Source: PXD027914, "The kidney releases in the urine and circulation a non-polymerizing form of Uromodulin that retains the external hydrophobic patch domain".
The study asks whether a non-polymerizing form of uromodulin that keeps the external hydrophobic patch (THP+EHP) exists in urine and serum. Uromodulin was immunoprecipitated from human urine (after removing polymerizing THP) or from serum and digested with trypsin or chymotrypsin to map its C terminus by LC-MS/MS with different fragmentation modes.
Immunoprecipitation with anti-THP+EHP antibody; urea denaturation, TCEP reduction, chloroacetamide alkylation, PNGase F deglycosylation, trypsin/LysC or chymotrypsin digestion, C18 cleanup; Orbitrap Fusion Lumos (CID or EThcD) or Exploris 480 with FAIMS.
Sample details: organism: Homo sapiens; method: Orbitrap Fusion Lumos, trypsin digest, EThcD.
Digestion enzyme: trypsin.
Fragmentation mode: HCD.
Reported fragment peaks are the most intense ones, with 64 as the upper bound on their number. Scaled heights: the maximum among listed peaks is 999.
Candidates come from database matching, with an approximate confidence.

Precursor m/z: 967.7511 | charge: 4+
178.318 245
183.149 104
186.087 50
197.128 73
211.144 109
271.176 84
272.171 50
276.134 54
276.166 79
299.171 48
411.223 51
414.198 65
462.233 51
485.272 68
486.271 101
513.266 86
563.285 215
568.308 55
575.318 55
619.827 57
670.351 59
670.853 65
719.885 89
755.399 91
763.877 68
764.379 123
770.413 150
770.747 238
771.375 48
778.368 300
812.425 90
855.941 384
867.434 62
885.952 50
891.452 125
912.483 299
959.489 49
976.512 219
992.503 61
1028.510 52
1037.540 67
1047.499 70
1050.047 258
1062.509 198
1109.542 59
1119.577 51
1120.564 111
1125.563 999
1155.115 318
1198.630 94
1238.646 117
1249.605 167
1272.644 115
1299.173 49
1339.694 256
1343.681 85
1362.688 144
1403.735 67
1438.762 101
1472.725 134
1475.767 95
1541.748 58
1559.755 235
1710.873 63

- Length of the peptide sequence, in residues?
  37 residues long.

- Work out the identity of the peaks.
  int(PL-CO) = 183.149; b_3 = 186.087; int(PL) = 211.144; a_4 = 271.176; int(FQ) = 276.134; y_2 = 276.166; b_4 = 299.171; int(EPLA) = 411.223; b_5 = 414.198; y_4 = 462.233; a_6 = 485.272; int(PLFQ) = 486.271; b_6 = 513.266; y_12 2+ = 619.827; y_13 2+ = 670.351; y_13 2+ 13C = 670.853; y_14 2+ = 719.885; y_15 2+ = 755.399; y_22 3+ = 770.413; y_22 3+ 13C = 770.747; b_15-H2O 2+ = 771.375; y_8 = 778.368; y_16 2+ = 812.425; y_17 2+ = 855.941; y_9 = 891.452; y_18 2+ = 912.483; y_19 2+ = 976.512; y_10 = 1028.510; y_20 2+ = 1050.047; b_10 = 1062.509; y_11 = 1125.563; y_22 2+ = 1155.115; y_23 2+ = 1198.630; y_12 = 1238.646; b_12 = 1272.644; y_13 = 1339.694; b_13 = 1343.681; y_27 2+ = 1403.735; y_14 = 1438.762; b_14 = 1472.725; b_15-H2O = 1541.748; b_15 = 1559.755; y_17 = 1710.873

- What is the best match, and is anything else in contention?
  GAGLDVYEKEPLAESPLFQLSNAVTLPHIGSATGETR
Probability: 99%

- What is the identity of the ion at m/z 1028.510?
  The ion observed at m/z 1028.510 is y_10. It represents the last 10 residues (HIGSATGETR), charge 1+.